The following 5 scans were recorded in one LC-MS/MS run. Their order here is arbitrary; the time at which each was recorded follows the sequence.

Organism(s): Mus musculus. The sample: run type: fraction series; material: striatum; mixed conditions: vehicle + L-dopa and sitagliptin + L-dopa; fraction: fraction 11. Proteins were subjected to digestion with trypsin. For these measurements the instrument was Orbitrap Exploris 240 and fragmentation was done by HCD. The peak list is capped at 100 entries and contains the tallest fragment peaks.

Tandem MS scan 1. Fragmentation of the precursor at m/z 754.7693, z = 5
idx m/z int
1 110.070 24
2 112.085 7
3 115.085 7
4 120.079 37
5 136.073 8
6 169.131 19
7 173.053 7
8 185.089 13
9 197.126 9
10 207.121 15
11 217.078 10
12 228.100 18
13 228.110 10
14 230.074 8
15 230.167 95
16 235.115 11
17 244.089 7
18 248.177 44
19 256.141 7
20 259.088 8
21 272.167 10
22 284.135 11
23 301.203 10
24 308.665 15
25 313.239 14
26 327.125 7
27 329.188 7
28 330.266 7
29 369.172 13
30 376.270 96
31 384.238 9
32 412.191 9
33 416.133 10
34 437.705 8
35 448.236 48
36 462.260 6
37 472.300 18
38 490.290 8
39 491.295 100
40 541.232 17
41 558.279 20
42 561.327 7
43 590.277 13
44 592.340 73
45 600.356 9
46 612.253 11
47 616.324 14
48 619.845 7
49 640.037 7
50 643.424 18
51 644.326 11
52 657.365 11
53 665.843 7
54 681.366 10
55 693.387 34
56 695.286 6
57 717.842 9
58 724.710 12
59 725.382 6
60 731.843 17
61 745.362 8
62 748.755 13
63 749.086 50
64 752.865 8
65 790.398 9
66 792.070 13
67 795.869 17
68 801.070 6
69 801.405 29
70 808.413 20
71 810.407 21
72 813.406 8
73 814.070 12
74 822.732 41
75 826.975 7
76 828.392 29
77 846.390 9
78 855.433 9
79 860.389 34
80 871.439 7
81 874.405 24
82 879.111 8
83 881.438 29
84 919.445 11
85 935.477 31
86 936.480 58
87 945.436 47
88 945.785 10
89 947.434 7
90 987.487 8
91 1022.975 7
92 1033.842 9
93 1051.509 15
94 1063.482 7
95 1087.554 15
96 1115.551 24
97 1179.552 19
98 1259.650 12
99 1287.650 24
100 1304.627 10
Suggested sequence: [TMT6plex]-AM[Oxidation]PAEEAPHPWQEFQNK[TMT6plex]PVGDQDTTDK[TMT6plex]
Conf.: firm, 99%
Runners-up: n/a
Matched peaks: 110.070 Imm-H | 120.079 Imm-F | 169.131 internal PV-CO | 173.053 internal GD | 197.126 internal PV | 207.121 internal PH-CO | 217.078 internal DT | 230.167 whole tag | 235.115 internal PH | 244.089 internal DQ | 256.141 internal PW-CO | 259.088 internal EE | 284.135 internal PW | 301.203 b1 | 369.172 internal PVGD | 376.270 y1 | 384.238 b2-CH4SO | 412.191 internal PWQ | 416.133 internal GDQD | 448.236 b2 | 472.300 internal NK[TMT6plex] | 491.295 y2 | 541.232 internal PWQE | 590.277 b9++ | 592.340 y3 | 600.356 internal QNK[TMT6plex] | 612.253 internal PVGDQD | 616.324 b4 | 681.366 b5-CH4SO | 693.387 y4 | 731.843 b11++ | 745.362 b5 | 790.398 y5-H2O | 795.869 b12++ | 808.413 y5 | 810.407 b6-CH4SO | 822.732 b17+++ | 860.389 b13++ | 874.405 b6 | 881.438 b7-CH4SO | 919.445 y6-NH3 | 945.436 b7 | 1115.551 b9-CH4SO | 1179.552 b9 | 1304.627 y10
Elution time: 57.8 minutes

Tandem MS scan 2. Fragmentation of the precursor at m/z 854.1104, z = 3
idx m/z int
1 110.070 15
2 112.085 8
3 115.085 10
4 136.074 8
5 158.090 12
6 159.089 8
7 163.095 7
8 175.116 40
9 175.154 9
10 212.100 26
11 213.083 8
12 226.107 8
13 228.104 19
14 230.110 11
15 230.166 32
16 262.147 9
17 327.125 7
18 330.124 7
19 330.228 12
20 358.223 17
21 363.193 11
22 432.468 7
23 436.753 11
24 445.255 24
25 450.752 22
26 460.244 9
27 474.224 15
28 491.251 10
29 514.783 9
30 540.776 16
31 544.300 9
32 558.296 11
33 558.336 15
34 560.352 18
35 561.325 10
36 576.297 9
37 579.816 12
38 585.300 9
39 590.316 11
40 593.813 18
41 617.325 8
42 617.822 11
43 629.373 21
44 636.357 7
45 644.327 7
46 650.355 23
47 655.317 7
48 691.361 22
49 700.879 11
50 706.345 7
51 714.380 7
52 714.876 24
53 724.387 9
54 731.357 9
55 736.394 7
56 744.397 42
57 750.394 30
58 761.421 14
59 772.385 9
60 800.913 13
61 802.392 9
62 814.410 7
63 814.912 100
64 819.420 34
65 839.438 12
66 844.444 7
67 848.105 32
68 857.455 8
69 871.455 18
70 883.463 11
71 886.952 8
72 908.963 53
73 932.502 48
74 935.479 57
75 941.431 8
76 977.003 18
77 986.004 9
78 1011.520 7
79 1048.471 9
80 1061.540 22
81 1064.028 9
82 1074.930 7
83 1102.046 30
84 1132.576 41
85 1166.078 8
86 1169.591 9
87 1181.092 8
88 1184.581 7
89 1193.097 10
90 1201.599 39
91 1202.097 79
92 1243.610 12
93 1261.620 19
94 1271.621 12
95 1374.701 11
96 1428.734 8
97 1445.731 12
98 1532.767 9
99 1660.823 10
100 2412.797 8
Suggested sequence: [TMT6plex]-QSIADRQSALEAELQTVQTSR
Conf.: firm, 99%
Runners-up: n/a
Matched peaks: 112.085 Imm-R-NH3 | 158.090 y1-NH3 | 175.116 y1 | 212.100 internal QT-H2O | 230.110 internal QT | 230.166 whole tag | 262.147 y2 | 330.124 internal EAE | 330.228 a1 | 358.223 b1 | 363.193 y3 | 445.255 b2 | 450.752 b6++ | 474.224 y4-NH3 | 491.251 y4 | 514.783 b7++ | 558.296 b8++ | 558.336 b3 | 585.300 b9-NH3++ | 590.316 y5 | 593.813 b9++ | 629.373 b4 | 650.355 b10++ | 691.361 y6 | 714.876 b11++ | 744.397 b5 | 750.394 b12++ | 802.392 y7-NH3 | 814.912 b13++ | 819.420 y7 | 848.105 precursor-H2O+++ | 871.455 b14++ | 883.463 b6-NH3 | 908.963 y16++ | 932.502 y8 | 935.479 b15++ | 977.003 b16-H2O++ | 986.004 b16++ | 1011.520 b7-NH3 | 1061.540 y9 | 1102.046 y20++ | 1132.576 y10 | 1169.591 b9-NH3 | 1243.610 y11-H2O | 1261.620 y11 | 1374.701 y12 | 1428.734 b11 | 1445.731 y13 | 1532.767 y14 | 1660.823 y15
Elution time: 61.3 minutes

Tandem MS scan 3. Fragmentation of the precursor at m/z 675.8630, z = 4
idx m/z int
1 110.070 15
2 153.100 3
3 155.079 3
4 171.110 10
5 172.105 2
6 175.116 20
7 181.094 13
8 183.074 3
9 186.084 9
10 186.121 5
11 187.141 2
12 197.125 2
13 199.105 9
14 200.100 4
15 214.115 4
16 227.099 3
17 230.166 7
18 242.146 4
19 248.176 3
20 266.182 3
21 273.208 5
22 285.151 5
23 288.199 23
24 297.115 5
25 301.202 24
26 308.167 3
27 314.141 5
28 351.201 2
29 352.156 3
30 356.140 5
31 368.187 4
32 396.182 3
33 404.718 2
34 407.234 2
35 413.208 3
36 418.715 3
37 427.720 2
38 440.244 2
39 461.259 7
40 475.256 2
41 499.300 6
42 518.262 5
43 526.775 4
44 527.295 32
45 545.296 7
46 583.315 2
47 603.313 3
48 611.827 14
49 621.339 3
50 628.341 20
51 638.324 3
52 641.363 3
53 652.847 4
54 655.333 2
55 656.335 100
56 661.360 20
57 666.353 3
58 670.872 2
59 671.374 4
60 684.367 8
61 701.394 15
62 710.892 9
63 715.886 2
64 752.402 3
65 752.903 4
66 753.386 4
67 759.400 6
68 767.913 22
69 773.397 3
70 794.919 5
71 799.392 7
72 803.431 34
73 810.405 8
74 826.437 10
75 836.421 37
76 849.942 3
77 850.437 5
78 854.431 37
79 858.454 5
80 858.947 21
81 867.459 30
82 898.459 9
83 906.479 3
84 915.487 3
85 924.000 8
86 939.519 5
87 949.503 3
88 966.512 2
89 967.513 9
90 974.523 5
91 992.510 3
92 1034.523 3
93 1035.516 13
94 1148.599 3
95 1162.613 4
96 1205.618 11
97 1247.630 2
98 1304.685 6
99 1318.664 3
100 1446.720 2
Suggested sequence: [TMT6plex]-APEEPTIQANVVGIHVDRQELR
Conf.: firm, 99%
Runners-up: n/a
Matched peaks: 110.070 Imm-H | 171.110 internal GI | 172.105 internal QA-CO | 175.116 y1 | 181.094 internal PT-H2O | 186.084 internal AN | 186.121 internal NV-CO | 199.105 internal PT | 200.100 internal QA | 214.115 internal NV | 227.099 internal PE | 230.166 whole tag | 242.146 internal IQ | 273.208 a1 | 285.151 internal ANV | 288.199 y2 | 301.202 b1 | 308.167 internal GIH | 314.141 internal QAN | 351.201 y5++ | 352.156 internal HVD | 356.140 internal PEE | 407.234 internal VGIH | 413.208 internal QANV | 440.244 internal PTIQ | 499.300 a3 | 518.262 y8-NH3++ | 526.775 y8++ | 527.295 b3 | 545.296 y4 | 583.315 y9++ | 603.313 y10-NH3++ | 611.827 y10++ | 628.341 a4 | 638.324 b4-H2O | 652.847 y11-NH3++ | 656.335 b4 | 661.360 y11++ | 684.367 y5-NH3 | 701.394 y5 | 710.892 y12++ | 753.386 b5 | 759.400 y13-NH3++ | 767.913 y13++ | 794.919 y14-NH3++ | 799.392 y6-NH3 | 803.431 y14++ | 826.437 a6 | 836.421 b6-H2O | 854.431 b6 | 858.454 y15-H2O++ | 858.947 y15-NH3++ | 867.459 y15++ | 898.459 y7-NH3 | 915.487 y7 | 924.000 y16++ | 939.519 a7 | 949.503 b7-H2O | 967.513 b7 | 974.523 y17++ | 1034.523 y8-H2O | 1035.516 y8-NH3 | 1148.599 b9-H2O | 1205.618 y10-NH3 | 1304.685 y11-NH3
Elution time: 58.5 minutes

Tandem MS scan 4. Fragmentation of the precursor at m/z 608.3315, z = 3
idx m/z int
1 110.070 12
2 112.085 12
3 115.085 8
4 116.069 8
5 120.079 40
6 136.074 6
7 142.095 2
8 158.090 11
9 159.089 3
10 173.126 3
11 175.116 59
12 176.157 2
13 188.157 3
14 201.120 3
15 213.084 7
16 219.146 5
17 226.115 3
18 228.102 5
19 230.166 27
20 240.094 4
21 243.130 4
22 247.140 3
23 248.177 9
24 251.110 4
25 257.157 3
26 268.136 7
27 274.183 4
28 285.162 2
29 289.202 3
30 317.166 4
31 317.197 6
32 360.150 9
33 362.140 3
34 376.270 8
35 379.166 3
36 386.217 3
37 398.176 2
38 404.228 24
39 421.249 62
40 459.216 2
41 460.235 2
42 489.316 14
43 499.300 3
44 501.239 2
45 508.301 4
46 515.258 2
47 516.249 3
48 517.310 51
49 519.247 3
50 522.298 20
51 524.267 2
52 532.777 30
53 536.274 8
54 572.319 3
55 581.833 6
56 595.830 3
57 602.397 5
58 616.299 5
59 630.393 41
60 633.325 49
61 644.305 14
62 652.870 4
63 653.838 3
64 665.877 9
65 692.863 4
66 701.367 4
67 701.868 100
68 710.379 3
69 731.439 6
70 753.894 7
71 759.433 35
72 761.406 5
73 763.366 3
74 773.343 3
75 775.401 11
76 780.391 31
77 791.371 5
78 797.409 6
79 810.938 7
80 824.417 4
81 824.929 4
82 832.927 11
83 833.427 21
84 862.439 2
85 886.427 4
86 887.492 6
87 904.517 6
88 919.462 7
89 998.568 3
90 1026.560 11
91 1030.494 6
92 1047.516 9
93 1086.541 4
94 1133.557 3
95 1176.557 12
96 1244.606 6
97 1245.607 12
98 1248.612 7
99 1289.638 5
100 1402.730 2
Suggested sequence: [TMT6plex]-SSILEQRFPDFVR
Conf.: firm, 99%
Runners-up: n/a
Matched peaks: 112.085 Imm-R-NH3 | 120.079 Imm-F | 158.090 y1-NH3 | 173.126 internal SI-CO | 175.116 y1 | 201.120 internal SI | 213.084 internal PD | 219.146 internal FV-CO | 230.166 whole tag | 243.130 internal LE | 247.140 internal FV | 257.157 y2-NH3 | 274.183 y2 | 285.162 internal QR | 289.202 a1 | 317.166 y5++ | 317.197 b1 | 360.150 internal FPD | 386.217 b2-H2O | 404.228 b2 | 421.249 y3 | 459.216 internal PDFV | 460.235 y7-NH3++ | 489.316 a3 | 499.300 b3-H2O | 516.249 internal RFPD | 517.310 b3 | 519.247 y4-NH3 | 522.298 b7++ | 524.267 y8-NH3++ | 532.777 y8++ | 536.274 y4 | 595.830 b8++ | 602.397 a4 | 616.299 y5-NH3 | 630.393 b4 | 633.325 y5 | 653.838 y10++ | 692.863 b10-H2O++ | 701.367 y11-H2O++ | 701.868 b10++ | 710.379 y11++ | 731.439 a5 | 753.894 y12++ | 759.433 b5 | 763.366 y6-NH3 | 775.401 b11++ | 780.391 y6 | 824.929 b12++ | 887.492 b6 | 919.462 y7-NH3 | 1026.560 b7-NH3 | 1047.516 y8-NH3 | 1176.557 y9-NH3 | 1289.638 y10-NH3 | 1402.730 b10
Elution time: 71.2 minutes

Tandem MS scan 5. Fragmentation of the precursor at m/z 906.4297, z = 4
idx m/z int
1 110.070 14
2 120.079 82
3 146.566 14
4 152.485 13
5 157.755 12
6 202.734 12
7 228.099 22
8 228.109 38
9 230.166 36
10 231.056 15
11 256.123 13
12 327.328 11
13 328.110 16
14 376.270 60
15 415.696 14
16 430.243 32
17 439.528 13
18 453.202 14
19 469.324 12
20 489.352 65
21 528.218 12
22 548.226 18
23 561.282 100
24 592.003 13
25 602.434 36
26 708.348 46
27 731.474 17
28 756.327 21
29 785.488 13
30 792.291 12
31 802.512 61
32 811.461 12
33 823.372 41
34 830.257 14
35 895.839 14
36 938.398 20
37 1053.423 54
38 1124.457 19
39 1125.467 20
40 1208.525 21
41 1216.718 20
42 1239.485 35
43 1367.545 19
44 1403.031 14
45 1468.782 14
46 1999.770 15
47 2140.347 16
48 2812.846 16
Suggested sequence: [TMT6plex]-EAMFDDDADQFPDDLSLDHSDLVAELLK[TMT6plex]
Conf.: firm, 99%
Runners-up: n/a
Matched peaks: 110.070 Imm-H | 120.079 Imm-F | 230.166 whole tag | 231.056 internal DD | 328.110 internal PDD | 376.270 y1 | 430.243 b2 | 453.202 internal SLDH | 489.352 y2 | 528.218 internal PDDLS | 561.282 b3 | 602.434 y3 | 708.348 b4 | 731.474 y4 | 785.488 y5-NH3 | 802.512 y5 | 823.372 b5 | 938.398 b6 | 1053.423 b7 | 1124.457 b8 | 1125.467 b8 isotope | 1216.718 y9 | 1239.485 b9 | 1367.545 b10
Elution time: 119.4 minutes